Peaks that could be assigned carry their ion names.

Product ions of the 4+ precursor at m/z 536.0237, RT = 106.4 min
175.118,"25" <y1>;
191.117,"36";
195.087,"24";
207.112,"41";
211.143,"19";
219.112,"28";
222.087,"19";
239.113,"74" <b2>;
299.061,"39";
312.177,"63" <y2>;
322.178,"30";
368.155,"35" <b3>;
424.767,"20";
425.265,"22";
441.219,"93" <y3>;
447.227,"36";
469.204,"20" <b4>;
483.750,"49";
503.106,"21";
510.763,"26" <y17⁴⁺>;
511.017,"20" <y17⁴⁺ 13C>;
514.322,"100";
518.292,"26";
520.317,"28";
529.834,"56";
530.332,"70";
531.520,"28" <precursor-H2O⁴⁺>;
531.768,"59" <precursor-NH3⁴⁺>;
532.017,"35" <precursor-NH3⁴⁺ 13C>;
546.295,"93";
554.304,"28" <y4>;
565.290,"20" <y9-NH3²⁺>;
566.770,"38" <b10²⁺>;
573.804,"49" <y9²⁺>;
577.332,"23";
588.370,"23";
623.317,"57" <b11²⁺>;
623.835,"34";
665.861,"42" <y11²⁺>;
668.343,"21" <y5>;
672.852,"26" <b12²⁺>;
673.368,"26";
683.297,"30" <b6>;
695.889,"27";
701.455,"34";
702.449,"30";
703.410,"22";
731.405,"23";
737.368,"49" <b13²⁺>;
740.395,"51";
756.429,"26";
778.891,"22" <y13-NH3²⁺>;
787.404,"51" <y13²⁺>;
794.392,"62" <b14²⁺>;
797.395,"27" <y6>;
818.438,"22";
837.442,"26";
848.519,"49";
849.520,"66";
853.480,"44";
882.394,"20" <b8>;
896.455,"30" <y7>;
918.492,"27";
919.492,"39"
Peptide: THETVDQALHIVENLEHR
Estimated probability: 99%
Next best: none
Modified residues: none; Chemical formula: C91H145N29O31; Precursor error: -0.2 ppm; Intensity explained: 44%; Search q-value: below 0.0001; Taxon: Enterocloster citroniae; Measured neutral mass: 2140.066 Da

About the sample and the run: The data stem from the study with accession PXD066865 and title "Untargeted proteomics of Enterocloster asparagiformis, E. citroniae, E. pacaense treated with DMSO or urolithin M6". Experimental condition: material: cell lysate; treatment: vehicle (DMSO); time: 4 h. The proteins were cleaved with trypsin. Mass spectrometer used: Orbitrap Fusion.